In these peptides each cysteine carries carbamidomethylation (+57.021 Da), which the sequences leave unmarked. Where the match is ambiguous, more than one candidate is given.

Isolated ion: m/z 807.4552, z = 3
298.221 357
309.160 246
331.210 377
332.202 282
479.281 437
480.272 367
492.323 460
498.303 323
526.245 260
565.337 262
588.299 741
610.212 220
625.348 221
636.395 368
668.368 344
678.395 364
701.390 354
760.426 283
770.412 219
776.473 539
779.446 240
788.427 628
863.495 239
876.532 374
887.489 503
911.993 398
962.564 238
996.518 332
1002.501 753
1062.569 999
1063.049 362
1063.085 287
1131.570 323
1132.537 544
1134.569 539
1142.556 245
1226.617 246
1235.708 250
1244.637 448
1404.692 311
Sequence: IALPPNAVVTVTLEDVSLADAPSK (prob. 90%)
Modified residues: none
Calculated monoisotopic mass: 2419.3210 Da
Precursor mass error: +9.4 ppm
Matched intensity: 36%
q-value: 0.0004
Peak labels: [(588.30, "y6"), (701.39, "y7"), (788.43, "y8"), (887.49, "y9"), (1002.50, "y10"), (1131.57, "y11"), (1244.64, "y12"), (492.32, "b5"), (776.47, "b8"), (770.41, "y8-H2O"), (1226.62, "y12-H2O"), (309.16, "internal-PPN")]

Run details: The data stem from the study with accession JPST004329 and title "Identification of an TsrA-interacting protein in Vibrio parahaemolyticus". Experimental condition: organism: Vibrio parahaemolyticus; strain: RIMD2210633. Protease: trypsin.